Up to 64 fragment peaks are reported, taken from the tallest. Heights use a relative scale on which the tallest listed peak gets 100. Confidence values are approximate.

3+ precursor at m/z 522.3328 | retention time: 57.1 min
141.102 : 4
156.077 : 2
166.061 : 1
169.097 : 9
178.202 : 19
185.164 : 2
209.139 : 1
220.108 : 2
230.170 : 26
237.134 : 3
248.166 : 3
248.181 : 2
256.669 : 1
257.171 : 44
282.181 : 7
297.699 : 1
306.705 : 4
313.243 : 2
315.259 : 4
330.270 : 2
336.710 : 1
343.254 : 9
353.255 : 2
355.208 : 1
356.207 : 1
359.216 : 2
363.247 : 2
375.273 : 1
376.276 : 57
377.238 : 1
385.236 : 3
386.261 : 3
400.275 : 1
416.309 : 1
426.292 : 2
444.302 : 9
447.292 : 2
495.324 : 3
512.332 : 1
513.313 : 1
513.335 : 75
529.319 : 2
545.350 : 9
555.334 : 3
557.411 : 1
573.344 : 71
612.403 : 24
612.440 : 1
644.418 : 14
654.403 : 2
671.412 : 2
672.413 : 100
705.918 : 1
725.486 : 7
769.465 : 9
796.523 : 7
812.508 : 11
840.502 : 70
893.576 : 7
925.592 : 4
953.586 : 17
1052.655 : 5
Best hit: [+229.1629]-LTEVPALVHK[+229.1629]
Estimated probability: 99%
PTMs: a TMT 6/10/11-plex tag on the N-terminus and a TMT 6/10/11-plex tag on K10
Elemental formula: C67[13C]8H127N15[15N]2O18
Theoretical neutral mass: 1563.9754 Da
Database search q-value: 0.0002
Protein: Pregnancy zone protein (Pzp, Q61838)
Protein positions: 899-908
Order taken from the database: none
What each peak is:
141.102 : 4 [int PA-CO]
156.077 : 2 [unassigned]
166.061 : 1 [unassigned]
169.097 : 9 [int PA]
178.202 : 19 [unassigned]
185.164 : 2 [unassigned]
209.139 : 1 [int VH-CO]
220.108 : 2 [unassigned]
230.170 : 26 [tag ion]
237.134 : 3 [int VH]
248.166 : 3 [unassigned]
248.181 : 2 [unassigned]
256.669 : 1 [unassigned]
257.171 : 44 [y2^2+]
282.181 : 7 [int PAL]
297.699 : 1 [unassigned]
306.705 : 4 [y3^2+]
313.243 : 2 [unassigned]
315.259 : 4 [a1]
330.270 : 2 [unassigned]
336.710 : 1 [unassigned]
343.254 : 9 [b1]
353.255 : 2 [unassigned]
355.208 : 1 [unassigned]
356.207 : 1 [unassigned]
359.216 : 2 [unassigned]
363.247 : 2 [y4^2+]
375.273 : 1 [unassigned]
376.276 : 57 [y1]
377.238 : 1 [unassigned]
385.236 : 3 [unassigned]
386.261 : 3 [unassigned]
400.275 : 1 [unassigned]
416.309 : 1 [a2]
426.292 : 2 [b2-H2O]
444.302 : 9 [b2]
447.292 : 2 [y6^2+]
495.324 : 3 [y2-H2O]
512.332 : 1 [unassigned]
513.313 : 1 [unassigned]
513.335 : 75 [y2]
529.319 : 2 [unassigned]
545.350 : 9 [a3]
555.334 : 3 [b3-H2O]
557.411 : 1 [unassigned]
573.344 : 71 [b3]
612.403 : 24 [y3]
612.440 : 1 [unassigned]
644.418 : 14 [a4]
654.403 : 2 [b4-H2O]
671.412 : 2 [unassigned]
672.413 : 100 [b4]
705.918 : 1 [unassigned]
725.486 : 7 [y4]
769.465 : 9 [b5]
796.523 : 7 [y5]
812.508 : 11 [a6]
840.502 : 70 [b6]
893.576 : 7 [y6]
925.592 : 4 [a7]
953.586 : 17 [b7]
1052.655 : 5 [b8]

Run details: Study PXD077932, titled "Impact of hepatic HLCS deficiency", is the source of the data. Species of origin: Mus musculus. For digestion, trypsin was used. Spectra from Orbitrap Fusion Lumos, fragmentation method HCD.